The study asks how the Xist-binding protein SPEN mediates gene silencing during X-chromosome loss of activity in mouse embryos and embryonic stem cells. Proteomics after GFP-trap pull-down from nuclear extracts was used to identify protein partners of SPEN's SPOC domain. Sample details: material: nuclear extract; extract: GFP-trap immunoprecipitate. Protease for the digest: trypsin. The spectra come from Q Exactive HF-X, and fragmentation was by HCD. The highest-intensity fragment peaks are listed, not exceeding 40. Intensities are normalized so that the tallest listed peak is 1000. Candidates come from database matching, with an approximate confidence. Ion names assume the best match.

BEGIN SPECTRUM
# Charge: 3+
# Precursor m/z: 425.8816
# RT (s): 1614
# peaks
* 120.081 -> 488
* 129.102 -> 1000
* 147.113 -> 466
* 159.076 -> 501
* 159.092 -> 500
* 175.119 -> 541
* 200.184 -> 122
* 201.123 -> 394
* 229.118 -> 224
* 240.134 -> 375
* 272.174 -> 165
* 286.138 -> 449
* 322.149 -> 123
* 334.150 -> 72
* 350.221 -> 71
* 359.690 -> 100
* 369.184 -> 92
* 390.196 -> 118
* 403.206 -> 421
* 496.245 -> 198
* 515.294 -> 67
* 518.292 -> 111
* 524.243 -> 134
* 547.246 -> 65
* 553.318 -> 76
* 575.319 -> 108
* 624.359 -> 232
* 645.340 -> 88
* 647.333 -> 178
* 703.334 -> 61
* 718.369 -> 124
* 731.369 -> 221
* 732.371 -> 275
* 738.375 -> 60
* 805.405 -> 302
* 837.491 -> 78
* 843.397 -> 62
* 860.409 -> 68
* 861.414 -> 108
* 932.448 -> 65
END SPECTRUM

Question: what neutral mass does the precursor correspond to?
Computed: 1274.623 Da. Method: (m/z − 1.00728) × 3.

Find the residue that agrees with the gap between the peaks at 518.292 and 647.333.
Difference 129.041, in line with glutamate (E) (residue mass 129.043).

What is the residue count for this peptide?
Length: 11 residues.

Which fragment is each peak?
129.102: y1-H2O | 147.113: y1 | 159.092: imm. W | 359.690: y6++ | 390.196: y3 | 403.206: y7++ | 496.245: y8++ | 518.292: y4 | 647.333: y5 | 718.369: y6 | 805.405: y7

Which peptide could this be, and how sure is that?
GNLWSAEKNEK - confident

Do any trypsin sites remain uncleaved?
Yes; the enzyme missed 1, after K8.

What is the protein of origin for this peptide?
Anillin (Anln, Q8K298), residues 440 to 450.

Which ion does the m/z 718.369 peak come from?
You are looking at y6 at m/z 718.369, which corresponds to the last 6 residues (AEKNEK), charge 1+.